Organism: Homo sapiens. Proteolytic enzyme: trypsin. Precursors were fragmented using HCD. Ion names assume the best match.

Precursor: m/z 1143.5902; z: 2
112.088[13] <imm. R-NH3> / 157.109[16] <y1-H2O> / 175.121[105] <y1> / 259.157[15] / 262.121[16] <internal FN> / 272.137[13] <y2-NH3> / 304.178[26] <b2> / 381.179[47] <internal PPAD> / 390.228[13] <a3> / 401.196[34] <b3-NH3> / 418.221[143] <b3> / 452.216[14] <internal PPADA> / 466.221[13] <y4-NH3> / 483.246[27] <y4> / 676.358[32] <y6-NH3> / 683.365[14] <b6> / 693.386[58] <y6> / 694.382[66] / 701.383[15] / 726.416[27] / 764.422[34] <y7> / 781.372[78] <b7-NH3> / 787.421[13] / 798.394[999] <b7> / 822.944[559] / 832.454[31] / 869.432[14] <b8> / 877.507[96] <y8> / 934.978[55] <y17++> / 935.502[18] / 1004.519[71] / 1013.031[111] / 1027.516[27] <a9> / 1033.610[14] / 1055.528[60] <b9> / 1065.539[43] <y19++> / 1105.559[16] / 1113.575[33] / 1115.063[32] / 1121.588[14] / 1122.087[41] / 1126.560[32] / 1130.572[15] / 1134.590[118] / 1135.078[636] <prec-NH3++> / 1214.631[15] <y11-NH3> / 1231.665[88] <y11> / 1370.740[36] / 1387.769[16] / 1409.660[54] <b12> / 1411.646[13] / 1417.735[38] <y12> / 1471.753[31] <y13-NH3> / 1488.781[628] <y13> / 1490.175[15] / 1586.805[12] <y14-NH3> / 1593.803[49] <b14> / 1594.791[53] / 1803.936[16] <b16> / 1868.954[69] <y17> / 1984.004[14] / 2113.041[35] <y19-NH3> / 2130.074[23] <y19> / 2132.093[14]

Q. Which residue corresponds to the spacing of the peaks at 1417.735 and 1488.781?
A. They sit 71.046 apart, and that matches alanine (A) (residue mass 71.037).

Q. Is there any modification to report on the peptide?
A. The answer is no.

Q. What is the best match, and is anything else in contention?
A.
1. RFNPPADAWPQELAPIGHNR | 99%

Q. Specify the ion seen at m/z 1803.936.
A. The peak at m/z 1803.936 is b16: the first 16 residues (RFNPPADAWPQELAPI), charge 1+.

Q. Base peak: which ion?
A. That peak, m/z 798.394, is b7: the first 7 residues (RFNPPAD), charge 1+.

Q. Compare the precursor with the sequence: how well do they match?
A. The m/z should be 1143.5800 in theory, so the error is +8.9 ppm.

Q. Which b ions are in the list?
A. b2, b3, b6, b7, b8, b9, b12, b14 and b16.